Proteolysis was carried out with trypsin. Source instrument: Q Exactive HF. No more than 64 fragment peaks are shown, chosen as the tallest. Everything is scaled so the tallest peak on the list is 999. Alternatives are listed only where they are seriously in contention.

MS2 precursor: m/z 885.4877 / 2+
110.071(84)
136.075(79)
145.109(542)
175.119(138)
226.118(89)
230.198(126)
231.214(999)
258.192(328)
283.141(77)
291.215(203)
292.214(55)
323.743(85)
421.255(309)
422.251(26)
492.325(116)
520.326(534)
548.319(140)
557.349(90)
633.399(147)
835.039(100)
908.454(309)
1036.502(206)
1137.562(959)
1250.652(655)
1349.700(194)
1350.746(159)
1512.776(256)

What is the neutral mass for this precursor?
1768.961 Da, i.e. (m/z − 1.00728) × 2.

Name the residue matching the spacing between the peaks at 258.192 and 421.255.
The gap comes to 163.063. The residue that fits is tyrosine (Y), residue mass 163.063.

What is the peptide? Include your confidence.
[iTRAQ4plex]-IYVLTQFNSASLNR [confident, 99%]

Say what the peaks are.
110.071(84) unassigned
136.075(79) immonium Y
145.109(542) whole tag
175.119(138) y1
226.118(89) unassigned
230.198(126) a1
231.214(999) unassigned
258.192(328) b1
283.141(77) unassigned
291.215(203) unassigned
292.214(55) unassigned
323.743(85) unassigned
421.255(309) b2
422.251(26) unassigned
492.325(116) a3
520.326(534) b3
548.319(140) unassigned
557.349(90) unassigned
633.399(147) b4
835.039(100) unassigned
908.454(309) y8
1036.502(206) y9
1137.562(959) y10
1250.652(655) y11
1349.700(194) y12
1350.746(159) unassigned
1512.776(256) y13

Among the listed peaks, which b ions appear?
b1, b2, b3 and b4.

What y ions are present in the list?
y1, y8, y9, y10, y11, y12 and y13.